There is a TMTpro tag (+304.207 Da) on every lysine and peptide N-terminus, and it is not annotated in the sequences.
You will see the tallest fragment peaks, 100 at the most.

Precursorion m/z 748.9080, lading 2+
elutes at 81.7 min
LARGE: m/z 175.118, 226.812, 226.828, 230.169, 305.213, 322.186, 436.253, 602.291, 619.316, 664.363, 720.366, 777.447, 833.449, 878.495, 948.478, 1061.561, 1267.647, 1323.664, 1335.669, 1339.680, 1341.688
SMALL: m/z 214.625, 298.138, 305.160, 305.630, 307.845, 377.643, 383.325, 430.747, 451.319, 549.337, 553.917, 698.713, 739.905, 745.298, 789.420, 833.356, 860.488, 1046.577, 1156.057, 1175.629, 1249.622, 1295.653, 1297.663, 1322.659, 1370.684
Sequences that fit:
  MLDLTPAEFR | very high
Mods: only the fixed ones | Elemental formula: C61[13C]7H110N14[15N]2O19S | Theoretical neutral mass: 1495.8029 Da | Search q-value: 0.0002
What each peak is: {"175.118": "y1", "322.186": "y2", "619.316": "y5", "720.366": "y6", "833.449": "y7", "948.478": "y8", "1061.561": "y9", "436.253": "b1", "549.337": "b2", "664.363": "b3", "777.447": "b4", "878.495": "b5", "1046.577": "b7", "1175.629": "b8", "305.160": "y2-NH3", "602.291": "y5-NH3", "860.488": "b5-H2O", "739.905": "precursor-H2O²⁺", "298.138": "internal PAE", "305.213": "cleaved tag"}

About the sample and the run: Digestion protease: trypsin. The measurements were made on Orbitrap Fusion Lumos.